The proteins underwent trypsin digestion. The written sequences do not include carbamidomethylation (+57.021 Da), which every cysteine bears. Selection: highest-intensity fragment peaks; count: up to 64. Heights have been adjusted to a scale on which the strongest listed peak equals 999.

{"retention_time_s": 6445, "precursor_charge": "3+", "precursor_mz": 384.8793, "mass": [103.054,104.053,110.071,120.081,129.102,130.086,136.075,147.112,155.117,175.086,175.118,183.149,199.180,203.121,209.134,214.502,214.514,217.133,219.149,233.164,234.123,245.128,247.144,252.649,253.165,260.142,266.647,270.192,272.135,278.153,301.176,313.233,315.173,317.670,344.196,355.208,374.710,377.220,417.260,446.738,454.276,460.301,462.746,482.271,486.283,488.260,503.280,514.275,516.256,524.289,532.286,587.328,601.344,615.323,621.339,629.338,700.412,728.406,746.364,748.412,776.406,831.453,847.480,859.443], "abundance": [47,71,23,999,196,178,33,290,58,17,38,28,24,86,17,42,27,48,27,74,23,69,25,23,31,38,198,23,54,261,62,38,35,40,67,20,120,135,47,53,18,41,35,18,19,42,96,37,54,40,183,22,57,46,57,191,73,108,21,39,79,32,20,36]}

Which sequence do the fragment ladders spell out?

A neutral mass of 1151.616 Da follows from the precursor at m/z 384.8793 with charge 3+.

The y series goes from the C-terminus, and its starting value is water plus a proton (19.018):
y1 147.112: +128.094 = K
y2 278.153: +131.041 = M
y3 377.220: +99.067 = V
y4 524.289: +147.069 = F
y5 621.339: +97.050 = P
MH+ minus the last y ion: 531.28 = a gap, not read here

From the N-terminus, the b series, with one proton (1.007) as its origin:
b 417.260: +416.253 = a gap, not read here
b 532.286: +115.026 = D
b 629.338: +97.052 = P
b 776.406: +147.068 = F
Subtract the last b ion from the whole peptide (MH+, less water): 358.21 = a gap, not read here

These steps get as far as (416.253 Da)DPFVMK, leaving the gaps open.

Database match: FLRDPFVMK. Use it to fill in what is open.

- FLR: calculated 416.254, observed 416.253
Total: 1151.616 Da calculated, 1151.616 Da from the precursor.

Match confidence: 99%
What each peak is: imm. M (104.05), imm. F (120.08), y1-H2O (129.10), y1-NH3 (130.09), y1 (147.11), b3^2 (209.13), int. PF-CO (217.13), int. FV-CO (219.15), a2 (233.16), int. PF (245.13), int. FV (247.14), y2-H2O (260.14), b4^2 (266.65), int. LR (270.19), int. RD (272.14), y2 (278.15), b5^2 (315.17), int. PFV (344.20), y3 (377.22), b3 (417.26), y7^2 (446.74), int. LRDP (482.27), y8^2 (503.28), b4-H2O (514.28), int. RDPF (516.26), y4 (524.29), b4 (532.29), a5 (601.34), y5 (621.34), b5 (629.34), a6 (748.41), b6 (776.41)